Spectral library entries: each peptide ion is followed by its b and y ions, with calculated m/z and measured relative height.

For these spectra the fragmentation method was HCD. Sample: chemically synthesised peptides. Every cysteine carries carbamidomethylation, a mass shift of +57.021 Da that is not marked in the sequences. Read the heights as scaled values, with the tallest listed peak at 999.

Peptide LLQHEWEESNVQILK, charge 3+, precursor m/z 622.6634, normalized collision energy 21
147.113	120	y1
227.175	100	b2
260.197	100	y2
357.729	20	y6^2+
373.281	60	y3
401.245	50	y7^2+
404.211	60	b6^2+
465.766	40	y8^2+
468.732	190	b7^2+
501.340	150	y4
530.288	20	y9^2+
533.254	270	b8^2+
576.770	110	b9^2+
600.408	130	y5
621.336	30	b5
623.327	999	y10^2+
633.791	100	b10^2+
683.325	110	b11^2+
714.451	170	y6
747.355	80	b12^2+
756.378	40	y12^2+
801.483	280	y7
803.897	110	b13^2+
807.415	80	b6
820.407	220	y13^2+
860.439	50	b14^2+
876.949	70	y14^2+
930.525	190	y8
936.457	120	b7
1059.568	40	y9
1065.500	60	b8
1152.532	20	b9
1266.575	20	b10
1365.643	10	b11

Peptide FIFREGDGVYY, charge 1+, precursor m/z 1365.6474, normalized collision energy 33
261.160	50	b2
345.145	20	y2
564.329	60	b4
693.372	30	b5
750.393	20	b6
865.420	999	b7
922.442	20	b8
958.427	20	y8
1021.510	20	b9
1105.495	10	y9
1184.573	40	b10

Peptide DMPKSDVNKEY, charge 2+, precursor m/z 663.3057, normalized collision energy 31
182.081	190	y1
247.075	170	b2
311.124	30	y2
439.219	120	y3
491.746	80	y8^2+
540.272	999	y9^2+
553.262	70	y4
559.254	70	b5
572.769	320	b10^2+
605.792	90	y10^2+
652.330	50	y5
674.281	100	b6
767.357	50	y6
773.350	90	b7
854.389	230	y7
887.393	100	b8
982.484	100	y8
1015.488	90	b9
1079.537	260	y9

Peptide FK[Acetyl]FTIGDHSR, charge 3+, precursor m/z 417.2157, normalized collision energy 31
175.119	80	y1
200.109	110	y3^2+
257.622	20	y4^2+
262.151	150	y2
286.133	130	y5^2+
318.181	370	b2
342.675	210	y6^2+
393.199	120	y7^2+
399.210	500	y3
465.250	70	b3
466.733	70	y8^2+
514.237	110	y4
551.786	30	y9^2+
566.297	50	b4
571.258	999	y5
684.342	529	y6
785.390	380	y7
932.458	80	y8

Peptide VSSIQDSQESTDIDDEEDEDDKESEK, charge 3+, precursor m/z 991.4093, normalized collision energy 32
147.113	448	y1
187.108	586	b2
274.140	655	b3
276.155	207	y2
363.187	999	y3
387.224	310	b4
492.230	586	y4
515.282	172	b5
547.728	172	y9^2+
612.249	207	y10^2+
620.325	964	y5
676.770	172	y11^2+
717.341	103	b7
734.284	276	y12^2+
735.352	930	y6
791.797	551	y13^2+
848.339	413	y14^2+
850.379	655	y7
905.853	310	y15^2+
956.377	517	y16^2+
974.443	172	b9
979.421	861	y8
999.893	792	y17^2+
1064.414	344	y18^2+
1094.448	896	y9
1128.443	103	y19^2+
1171.959	517	y20^2+
1223.491	689	y10
1229.473	689	y21^2+
1293.502	276	y22^2+
1305.520	103	b23^2+
1352.534	586	y11
1393.560	103	y24^2+
1437.076	103	y25^2+
1467.561	586	y12
1582.588	930	y13
1695.672	379	y14
1810.698	172	y15
1911.746	138	y16
1998.778	172	y17

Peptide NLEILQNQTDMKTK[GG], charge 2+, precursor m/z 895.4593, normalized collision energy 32
228.134	959	b2
261.156	240	y1
357.177	999	b3
362.203	340	y2
470.261	390	b4
490.298	320	y3
583.345	210	b5
621.339	430	y4
736.366	250	y5
837.413	250	y6
1079.515	460	y8
1207.574	270	y9
1320.658	619	y10
1433.742	290	y11

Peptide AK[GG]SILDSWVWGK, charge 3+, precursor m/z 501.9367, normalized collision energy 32
147.113	180	y1
204.134	519	y2
314.182	190	b2
338.184	60	y5^2+
390.214	969	y3
401.214	180	b3
489.282	999	y4
514.298	470	b4
627.382	160	b5
675.361	380	y5
742.409	170	b6
762.393	320	y6
829.441	160	b7
877.420	450	y7
990.504	40	y8
1015.521	50	b8

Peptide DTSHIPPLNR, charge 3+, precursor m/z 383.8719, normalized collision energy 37
175.119	919	y1
217.082	20	b2
250.153	80	y4^2+
289.162	270	y2
298.679	40	y5^2+
402.246	400	y3
441.173	460	b4
499.299	999	y4
554.257	150	b5
596.352	629	y5
709.436	90	y6

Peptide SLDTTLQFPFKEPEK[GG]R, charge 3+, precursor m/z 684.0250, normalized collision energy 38
175.119	100	y1
201.123	250	b2
316.150	90	b3
417.198	20	b4
417.257	190	y2
450.749	30	y6^2+
524.283	30	y7^2+
546.299	30	y3
572.809	120	y8^2+
631.330	20	b6
643.352	569	y4
646.343	90	y9^2+
710.373	20	y10^2+
766.915	40	y11^2+
772.395	250	y5
817.438	40	y12^2+
867.962	40	y13^2+
900.490	140	y6
925.476	70	y14^2+
1047.558	120	y7
1144.611	999	y8
1291.679	240	y9
1419.738	80	y10
1532.822	20	y11

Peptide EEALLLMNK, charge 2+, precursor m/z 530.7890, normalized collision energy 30
147.113	200	y1
259.092	200	b2
261.156	400	y2
330.130	140	b3
366.228	20	y6^2+
392.196	460	y3
443.214	30	b4
505.280	809	y4
618.364	999	y5
731.448	260	y6
802.486	420	y7

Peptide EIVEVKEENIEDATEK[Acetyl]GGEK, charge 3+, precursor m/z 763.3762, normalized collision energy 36
147.113	260	y1
243.134	759	b2
276.155	80	y2
333.177	250	y3
342.202	160	b3
390.198	999	y4
471.245	240	b4
560.304	999	y5
570.313	70	b5
689.346	480	y6
790.394	809	y7
859.908	70	y15^2+
861.431	609	y8
976.458	929	y9
1070.536	240	b9
1105.501	539	y10
1218.585	60	y11
1332.628	40	y12
1461.670	80	y13

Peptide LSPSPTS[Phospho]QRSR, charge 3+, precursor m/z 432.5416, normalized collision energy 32
175.119	529	y1
201.123	529	b2
262.151	70	y2
273.659	190	y4^2+
385.208	999	b4
456.208	440	y7^2+
546.311	50	y4
548.251	270	y9^2+
911.409	90	y7

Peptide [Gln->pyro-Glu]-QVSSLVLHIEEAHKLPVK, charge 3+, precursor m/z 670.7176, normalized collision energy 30
147.113	589	y1
211.108	160	b2
246.181	90	y2
298.140	250	b3
343.234	490	y3
361.240	150	y6^2+
385.172	250	b4
396.758	120	y7^2+
456.318	140	y4
461.279	60	y8^2+
498.256	270	b5
545.301	60	b10^2+
582.343	180	y10^2+
584.413	140	y5
597.324	210	b6
650.872	869	y11^2+
707.414	999	y12^2+
721.472	80	y6
756.948	819	y13^2+
777.917	120	b14^2+
813.490	330	y14^2+
834.459	270	b15^2+
847.467	80	b8
857.007	270	y15^2+
900.523	240	y16^2+
921.552	80	y8
932.520	180	b17^2+
1050.594	120	y9
1163.678	90	y10
1218.636	90	b11
1289.674	60	b12